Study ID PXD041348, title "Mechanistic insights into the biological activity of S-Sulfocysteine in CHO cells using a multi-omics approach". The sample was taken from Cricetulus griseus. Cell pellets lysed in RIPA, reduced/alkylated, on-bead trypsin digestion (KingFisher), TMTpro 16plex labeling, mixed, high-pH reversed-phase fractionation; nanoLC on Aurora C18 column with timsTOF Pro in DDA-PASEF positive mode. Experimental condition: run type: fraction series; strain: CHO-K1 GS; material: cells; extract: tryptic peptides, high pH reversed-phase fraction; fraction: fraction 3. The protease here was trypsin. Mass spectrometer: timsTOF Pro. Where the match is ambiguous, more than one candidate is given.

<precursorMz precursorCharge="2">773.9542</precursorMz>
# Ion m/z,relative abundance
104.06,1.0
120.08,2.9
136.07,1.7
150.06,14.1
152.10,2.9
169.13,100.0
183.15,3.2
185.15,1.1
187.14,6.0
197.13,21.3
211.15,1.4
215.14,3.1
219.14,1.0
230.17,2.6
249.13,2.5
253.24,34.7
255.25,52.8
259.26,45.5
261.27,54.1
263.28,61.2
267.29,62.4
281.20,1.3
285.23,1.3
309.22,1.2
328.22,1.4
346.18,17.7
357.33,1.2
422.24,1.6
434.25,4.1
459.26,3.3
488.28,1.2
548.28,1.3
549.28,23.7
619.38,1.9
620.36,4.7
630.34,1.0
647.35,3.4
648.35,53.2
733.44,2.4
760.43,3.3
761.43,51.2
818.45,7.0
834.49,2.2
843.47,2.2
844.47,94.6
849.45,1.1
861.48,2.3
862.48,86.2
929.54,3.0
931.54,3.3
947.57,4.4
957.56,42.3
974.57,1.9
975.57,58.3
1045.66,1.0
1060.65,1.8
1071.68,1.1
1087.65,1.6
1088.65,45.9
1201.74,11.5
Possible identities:
1) (tmtpro)-EDVLTLLLPVM (prob. 99%)
Elemental formula: C65[13C]7H124N12[15N]2O20S; Calculated monoisotopic mass: 1545.9013 Da; Share of listed intensity explained: 63%; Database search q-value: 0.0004; Order not shown by the fragments: none
Assigned peaks: M immonium = 104.06 | y1 = 150.06 | int PV-CO = 169.13 | int PV = 197.13 | int LT = 215.14 | y2 = 249.13 | int LTL = 328.22 | y3 = 346.18 | b1 = 434.25 | y4 = 459.26 | b2 = 549.28 | a3 = 620.36 | b3-H2O = 630.34 | b3 = 648.35 | a4 = 733.44 | b4 = 761.43 | a5 = 834.49 | b5-H2O = 844.47 | b5 = 862.48 | a6 = 947.57 | b6-H2O = 957.56 | b6 = 975.57 | a7 = 1060.65 | b7 = 1088.65 | b8 = 1201.74